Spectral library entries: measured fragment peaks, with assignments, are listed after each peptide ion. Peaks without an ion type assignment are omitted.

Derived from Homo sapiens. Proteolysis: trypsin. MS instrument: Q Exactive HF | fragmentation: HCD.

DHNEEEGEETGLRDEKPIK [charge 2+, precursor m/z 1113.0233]
[253.093, 28.3] "b2"; [357.250, 57.6] "y3"; [367.136, 10.0] "b3"; [485.345, 17.0] "y4"; [496.180, 14.7] "b4"
[614.388, 26.4] "y5"; [625.222, 14.0] "b5"; [754.264, 17.9] "b6"; [934.903, 17.9] "b16^2"; [986.978, 18.1] "y17^2"
[1039.965, 32.6] "b18^2"; [1047.000, 13.4] "y18-NH3^2"; [1055.499, 68.2] "y18^2"; [1056.007, 97.9] "y18^2+i"; [1104.022, 50.9] "precursor-H2O^2"
[1104.514, 100.0] "precursor-NH3^2"; [1156.671, 10.0] "y10"; [1285.717, 9.8] "y11"; [1471.782, 24.0] "y13"; [1600.823, 13.0] "y14"
[1611.660, 32.6] "b14"; [1740.720, 12.6] "b15"; [1868.803, 47.5] "b16"
Conf.: very high